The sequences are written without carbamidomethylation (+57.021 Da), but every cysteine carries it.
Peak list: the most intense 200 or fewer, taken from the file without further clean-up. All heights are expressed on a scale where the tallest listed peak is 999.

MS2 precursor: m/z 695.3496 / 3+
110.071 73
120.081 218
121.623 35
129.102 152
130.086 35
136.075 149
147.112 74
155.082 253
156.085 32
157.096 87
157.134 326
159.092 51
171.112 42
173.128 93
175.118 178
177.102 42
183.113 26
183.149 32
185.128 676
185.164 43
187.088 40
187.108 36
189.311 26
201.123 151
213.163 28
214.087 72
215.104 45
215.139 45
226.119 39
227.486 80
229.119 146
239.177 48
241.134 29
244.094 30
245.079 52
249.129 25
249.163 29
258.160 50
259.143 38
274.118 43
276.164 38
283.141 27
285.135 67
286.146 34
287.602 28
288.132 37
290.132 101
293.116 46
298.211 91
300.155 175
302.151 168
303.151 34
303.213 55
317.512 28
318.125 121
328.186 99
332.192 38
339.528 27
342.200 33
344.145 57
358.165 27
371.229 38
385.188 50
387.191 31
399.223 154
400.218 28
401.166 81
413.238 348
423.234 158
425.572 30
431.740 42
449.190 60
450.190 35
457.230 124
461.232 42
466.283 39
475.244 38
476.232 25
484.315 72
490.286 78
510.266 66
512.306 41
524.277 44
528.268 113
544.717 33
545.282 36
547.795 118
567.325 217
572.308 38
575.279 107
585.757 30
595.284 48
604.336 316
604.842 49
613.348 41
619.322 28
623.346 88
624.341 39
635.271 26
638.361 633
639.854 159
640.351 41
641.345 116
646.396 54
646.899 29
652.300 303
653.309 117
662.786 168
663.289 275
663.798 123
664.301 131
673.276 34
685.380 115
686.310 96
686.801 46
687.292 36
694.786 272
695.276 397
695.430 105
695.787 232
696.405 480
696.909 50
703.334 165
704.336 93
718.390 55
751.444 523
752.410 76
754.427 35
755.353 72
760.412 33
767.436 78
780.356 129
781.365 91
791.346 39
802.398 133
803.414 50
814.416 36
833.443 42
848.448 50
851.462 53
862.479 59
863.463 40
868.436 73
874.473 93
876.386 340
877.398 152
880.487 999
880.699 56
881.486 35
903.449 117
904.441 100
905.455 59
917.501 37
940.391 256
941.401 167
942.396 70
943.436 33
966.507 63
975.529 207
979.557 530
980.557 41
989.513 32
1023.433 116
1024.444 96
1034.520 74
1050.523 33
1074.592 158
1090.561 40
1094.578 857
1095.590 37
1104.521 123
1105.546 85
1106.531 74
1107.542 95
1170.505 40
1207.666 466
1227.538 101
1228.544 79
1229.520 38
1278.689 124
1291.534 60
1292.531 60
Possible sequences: {"GDKVTALYEGFTVQNEANK": "fairly confident, 90%"}
Mods: none
Molecular formula: C91H142N24O32
Monoisotopic mass: 2083.0222 Da
Precursor mass error: +2.3 ppm
Intensity explained: 9%
Cleavages seen: 13 of 18
Species: Bos taurus
Assignments:
120.081: immonium F
129.102: y1-H2O
130.086: y1-NH3
136.075: immonium Y
147.112: y1
283.141: b3-H2O
332.192: y3
400.218: b4
461.232: y4
572.308: b6
575.279: y5
685.380: b7
686.310: y6-NH3
703.334: y6
704.336: y6 iso1
802.398: y7
848.448: b8
903.449: y8
1034.520: b10
1050.523: y9
1107.542: y10

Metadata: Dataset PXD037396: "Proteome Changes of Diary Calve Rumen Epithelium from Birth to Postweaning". The sample material stems from Bos taurus. For digestion, trypsin was used. How were the spectra acquired? On Q Exactive HF, using HCD.